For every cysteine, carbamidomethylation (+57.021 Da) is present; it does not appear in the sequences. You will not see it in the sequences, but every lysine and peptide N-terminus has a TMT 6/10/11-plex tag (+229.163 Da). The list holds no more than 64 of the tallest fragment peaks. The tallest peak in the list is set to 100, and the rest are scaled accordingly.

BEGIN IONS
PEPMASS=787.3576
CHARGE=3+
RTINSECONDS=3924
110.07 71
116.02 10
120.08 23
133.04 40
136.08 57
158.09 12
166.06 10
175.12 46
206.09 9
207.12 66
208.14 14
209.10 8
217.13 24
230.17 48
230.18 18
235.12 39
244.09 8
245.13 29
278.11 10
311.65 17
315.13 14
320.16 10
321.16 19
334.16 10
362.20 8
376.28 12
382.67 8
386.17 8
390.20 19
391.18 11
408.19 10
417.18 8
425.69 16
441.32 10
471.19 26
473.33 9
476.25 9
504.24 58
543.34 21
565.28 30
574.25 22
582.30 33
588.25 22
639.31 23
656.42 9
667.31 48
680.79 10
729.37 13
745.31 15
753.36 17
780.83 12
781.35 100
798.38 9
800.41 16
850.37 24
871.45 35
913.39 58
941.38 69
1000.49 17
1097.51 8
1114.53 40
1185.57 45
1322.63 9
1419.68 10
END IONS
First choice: CNYNCPHANEAAFPFYR 99%
Chemical formula: C102[13C]4H147N28[15N]O29S2
Mass error: +1.9 ppm
Share of listed intensity explained: 82%
Bonds covered: 14 of 16
Species: Homo sapiens
Annotated peaks: 110.07 = imm H, 120.08 = imm F, 133.04 = imm C(cam), 136.08 = imm Y, 158.09 = y1-NH3, 175.12 = y1, 207.12 = int(PH-CO), 209.10 = int(HA), 217.13 = int(FP-CO), 230.17 = cleaved tag, 235.12 = int(PH), 244.09 = int(NE), 245.13 = int(FP), 278.11 = int(NY), 315.13 = int(ANE), 321.16 = y2-NH3, 362.20 = a1, 386.17 = int(ANEA), 390.20 = b1, 408.19 = int(PFY), 476.25 = a2, 504.24 = b2, 565.28 = y4-NH3, 582.30 = y4, 588.25 = b7^2, 639.31 = a3, 667.31 = b3, 680.79 = b9^2, 729.37 = y5, 745.31 = b10^2, 753.36 = a4, 780.83 = b11^2, 781.35 = b4, 800.41 = y6, 871.45 = y7, 913.39 = a5, 941.38 = b5, 1000.49 = y8, 1097.51 = y9-NH3, 1114.53 = y9, 1185.57 = y10, 1322.63 = y11, 1419.68 = y12

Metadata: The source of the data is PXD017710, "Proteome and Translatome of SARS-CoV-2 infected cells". The origin of the sample is Homo sapiens. Recorded for this sample: run type: fraction series; material: cells; fraction: 4. Proteolysis: trypsin. Spectra were acquired by HCD fragmentation; the instrument was Q Exactive HF.